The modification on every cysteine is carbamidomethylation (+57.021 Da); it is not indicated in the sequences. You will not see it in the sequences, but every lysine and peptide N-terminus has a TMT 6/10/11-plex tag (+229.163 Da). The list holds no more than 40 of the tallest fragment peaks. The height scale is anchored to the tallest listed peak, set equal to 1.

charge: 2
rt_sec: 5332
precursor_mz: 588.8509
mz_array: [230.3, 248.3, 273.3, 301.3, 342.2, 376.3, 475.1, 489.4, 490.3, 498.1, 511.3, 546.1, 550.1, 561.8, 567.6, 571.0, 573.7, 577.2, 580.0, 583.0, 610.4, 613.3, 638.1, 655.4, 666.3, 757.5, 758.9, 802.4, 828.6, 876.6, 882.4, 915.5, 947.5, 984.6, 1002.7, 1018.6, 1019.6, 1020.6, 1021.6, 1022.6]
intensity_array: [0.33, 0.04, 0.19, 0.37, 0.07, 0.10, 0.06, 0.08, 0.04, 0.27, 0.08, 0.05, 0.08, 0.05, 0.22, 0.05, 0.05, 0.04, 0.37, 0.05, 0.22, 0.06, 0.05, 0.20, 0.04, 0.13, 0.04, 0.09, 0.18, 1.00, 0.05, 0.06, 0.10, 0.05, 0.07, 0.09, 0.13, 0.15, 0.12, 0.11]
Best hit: APLVFASSR
Confidence in the match: 0.99
Mods: only the fixed ones
Elemental formula: C51[13C]4H90N13[15N]O14
Monoisotopic mass: 1175.6865 Da
Error: +0.6 ppm
Matched intensity: 54%
Cleavages seen: 7 of 8
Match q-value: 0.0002
Protein match: Septum-promoting GTP-binding protein 1 (PAPYR_1248, A0ABQ8UVF3)
Protein positions: 148-156
Species: Paratrimastix pyriformis
Precursor neutral mass: 1175.687 Da
Order not fixed by the main ion series: P2-L3
Labelled peaks:
- y5, 567.6
- y6, 666.3
- y8, 876.6
- b1, 301.3
- b3, 511.3
- b4, 610.4
- b5, 757.5
- b6, 828.6
- b7, 915.5
- b8, 1002.7
- b8-18, 984.6
- a1, 273.3
- p-18(2+), 580.0

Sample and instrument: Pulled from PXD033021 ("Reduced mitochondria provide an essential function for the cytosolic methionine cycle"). The sample was taken from Paratrimastix pyriformis. Experimental condition: material: cells; tmt channels: differential centrifugation subcellular fractions (LOPIT). Protein cleavage by trypsin. The measurements used Orbitrap Fusion as the mass spectrometer and CID for fragmentation. Fragment masses are of low resolution, good to about 0.5 m/z.